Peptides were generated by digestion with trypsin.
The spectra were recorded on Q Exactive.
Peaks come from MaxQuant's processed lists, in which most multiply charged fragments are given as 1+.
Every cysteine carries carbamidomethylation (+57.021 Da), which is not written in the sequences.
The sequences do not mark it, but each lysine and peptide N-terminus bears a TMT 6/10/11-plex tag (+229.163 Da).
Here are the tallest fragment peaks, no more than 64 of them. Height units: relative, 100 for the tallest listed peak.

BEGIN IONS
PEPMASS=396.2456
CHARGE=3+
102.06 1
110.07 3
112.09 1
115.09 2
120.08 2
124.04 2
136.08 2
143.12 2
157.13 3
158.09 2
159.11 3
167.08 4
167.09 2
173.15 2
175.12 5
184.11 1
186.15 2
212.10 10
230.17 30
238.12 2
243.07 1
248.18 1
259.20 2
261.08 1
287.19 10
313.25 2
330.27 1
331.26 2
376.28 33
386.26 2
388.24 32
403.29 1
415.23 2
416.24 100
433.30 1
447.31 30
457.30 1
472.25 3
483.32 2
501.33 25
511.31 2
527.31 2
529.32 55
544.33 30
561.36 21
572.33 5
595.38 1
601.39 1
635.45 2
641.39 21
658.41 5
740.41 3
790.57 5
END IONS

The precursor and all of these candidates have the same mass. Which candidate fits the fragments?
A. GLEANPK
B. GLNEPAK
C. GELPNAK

GELPNAK, listed as C.

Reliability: 0.99
What each peak is: 416.24 b2, 529.32 b3, 376.28 y1, 388.24 a2, 230.17 whole tag, 544.33 y3-NH3, 447.31 y2, 501.33 a3, 561.36 y3, 641.39 y4-NH3, 287.19 b1, 212.10 int(PN), 658.41 y4, 740.41 b5, 511.31 b3-H2O, 259.20 a1, 184.11 int(PN-CO), 102.06 imm(E)